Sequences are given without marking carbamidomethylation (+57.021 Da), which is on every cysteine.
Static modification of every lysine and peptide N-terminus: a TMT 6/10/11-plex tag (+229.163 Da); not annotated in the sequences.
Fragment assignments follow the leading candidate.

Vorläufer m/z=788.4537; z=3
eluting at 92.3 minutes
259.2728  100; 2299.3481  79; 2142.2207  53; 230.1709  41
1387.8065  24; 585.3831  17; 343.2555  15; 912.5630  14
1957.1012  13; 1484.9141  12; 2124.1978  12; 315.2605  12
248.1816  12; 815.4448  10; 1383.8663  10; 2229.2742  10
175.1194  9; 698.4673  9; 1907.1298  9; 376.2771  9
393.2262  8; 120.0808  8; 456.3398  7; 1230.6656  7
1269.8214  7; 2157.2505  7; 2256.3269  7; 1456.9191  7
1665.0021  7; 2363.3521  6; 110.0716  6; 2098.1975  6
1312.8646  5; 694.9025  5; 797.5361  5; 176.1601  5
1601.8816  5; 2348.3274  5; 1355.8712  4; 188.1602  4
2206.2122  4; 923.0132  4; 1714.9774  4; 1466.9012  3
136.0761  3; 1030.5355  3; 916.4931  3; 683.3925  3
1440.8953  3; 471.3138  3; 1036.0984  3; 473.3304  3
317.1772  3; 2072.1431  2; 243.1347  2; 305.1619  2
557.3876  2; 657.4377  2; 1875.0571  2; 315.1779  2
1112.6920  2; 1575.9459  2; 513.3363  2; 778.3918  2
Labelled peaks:
230.1709: cleaved tag
585.3831: b3
343.2555: b1
912.5630: b6
1957.1012: y15-CH4SO
1484.9141: b9
315.2605: a1
815.4448: y7-CH4SO
1383.8663: b8
175.1194: y1
698.4673: b4
1907.1298: b13-CH4SO
393.2262: y3
120.0808: F immonium
456.3398: b2
1269.8214: b7
1456.9191: a9
1665.0021: b11-CH4SO
2363.3521: p
797.5361: b5
1601.8816: y12-CH4SO
1355.8712: a8
1714.9774: y13-CH4SO
1466.9012: b9-H2O
1030.5355: y9-CH4SO
916.4931: y8-CH4SO
305.1619: y2-NH3
557.3876: a3
Match: ILEIVDKNTPM[Oxidation]LEAFR (confidence 0.99)
Modifications: oxidation on M11
Calculated mass: 2362.3336 Da
Mass error: +2.4 ppm
Intensity explained: 38%
Bond coverage: 11 of 15
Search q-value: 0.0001
Organism: Bacillus subtilis
Precursor neutral mass: 2362.339 Da
Order taken from the database: P10-E13, A14-F15

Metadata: The origin of the sample is Bacillus subtilis PY79. Recorded for this sample: strain: PY79; material: mature spores; extract: high pH reversed-phase peptide fraction; fraction: 6. The proteins were cleaved with trypsin. Mass spectrometer used: Orbitrap Fusion.